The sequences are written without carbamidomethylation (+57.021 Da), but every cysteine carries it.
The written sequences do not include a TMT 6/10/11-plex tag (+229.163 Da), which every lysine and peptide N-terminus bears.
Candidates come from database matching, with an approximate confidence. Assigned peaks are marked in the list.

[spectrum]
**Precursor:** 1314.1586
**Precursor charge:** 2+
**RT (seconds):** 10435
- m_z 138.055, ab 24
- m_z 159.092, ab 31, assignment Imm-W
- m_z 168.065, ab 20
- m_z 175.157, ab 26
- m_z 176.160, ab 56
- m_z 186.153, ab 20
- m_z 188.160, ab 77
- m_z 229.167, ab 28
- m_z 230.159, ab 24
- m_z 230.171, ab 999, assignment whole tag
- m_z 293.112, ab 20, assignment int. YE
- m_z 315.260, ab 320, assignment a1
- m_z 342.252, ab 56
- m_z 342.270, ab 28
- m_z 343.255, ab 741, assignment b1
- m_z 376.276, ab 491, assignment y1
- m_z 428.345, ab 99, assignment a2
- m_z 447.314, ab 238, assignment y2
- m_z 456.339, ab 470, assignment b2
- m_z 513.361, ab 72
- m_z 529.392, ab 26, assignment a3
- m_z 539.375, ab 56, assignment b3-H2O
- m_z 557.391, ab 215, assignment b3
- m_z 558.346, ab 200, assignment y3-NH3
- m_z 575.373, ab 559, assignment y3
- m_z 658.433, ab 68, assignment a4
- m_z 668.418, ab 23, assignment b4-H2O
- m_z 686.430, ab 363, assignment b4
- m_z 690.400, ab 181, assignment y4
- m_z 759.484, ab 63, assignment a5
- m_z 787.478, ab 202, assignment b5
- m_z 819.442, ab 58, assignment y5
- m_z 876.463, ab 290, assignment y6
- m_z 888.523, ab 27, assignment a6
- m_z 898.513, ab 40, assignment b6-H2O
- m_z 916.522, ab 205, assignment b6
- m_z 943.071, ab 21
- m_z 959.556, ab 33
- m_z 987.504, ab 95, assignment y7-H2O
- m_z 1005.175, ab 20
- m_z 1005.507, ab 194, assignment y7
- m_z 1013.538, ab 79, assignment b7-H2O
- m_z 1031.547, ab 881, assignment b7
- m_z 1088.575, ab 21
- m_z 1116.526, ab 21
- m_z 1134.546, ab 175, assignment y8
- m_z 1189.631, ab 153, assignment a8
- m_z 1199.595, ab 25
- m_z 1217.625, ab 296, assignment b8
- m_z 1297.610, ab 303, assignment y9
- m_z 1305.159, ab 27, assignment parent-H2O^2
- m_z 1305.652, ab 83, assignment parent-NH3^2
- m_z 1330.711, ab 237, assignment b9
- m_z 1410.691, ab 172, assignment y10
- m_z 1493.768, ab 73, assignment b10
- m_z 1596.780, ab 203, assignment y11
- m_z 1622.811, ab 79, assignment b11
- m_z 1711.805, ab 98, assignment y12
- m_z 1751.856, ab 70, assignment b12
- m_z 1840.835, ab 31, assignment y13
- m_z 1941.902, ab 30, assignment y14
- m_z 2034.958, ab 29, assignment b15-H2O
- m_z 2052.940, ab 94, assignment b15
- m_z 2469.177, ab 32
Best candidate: LLTETEDWLYEEGEDQAK 99%
Modifications: only the fixed ones | Chemical formula: C111[13C]8H181N23[15N]2O41 | Error: -1.1 ppm | Share of listed intensity explained: 94% | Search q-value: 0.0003 | Protein match: Heat shock protein 105 kDa (HSPH1, Q92598) | Observed mass: 2626.303 Da

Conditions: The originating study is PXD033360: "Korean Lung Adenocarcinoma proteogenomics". Sample organism: Homo sapiens. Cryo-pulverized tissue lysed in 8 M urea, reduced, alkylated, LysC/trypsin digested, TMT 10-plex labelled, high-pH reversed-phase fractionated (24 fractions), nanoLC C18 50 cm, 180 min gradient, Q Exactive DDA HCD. Experimental condition: material: lung tissue; clinical group: never-smoker lung adenocarcinoma without EGFR or ALK alteration; extract: tryptic peptides, high-pH reversed-phase fraction, global proteome; fraction: 18. The proteins were cleaved with trypsin. MS2 spectra: HCD, acquired on Q Exactive.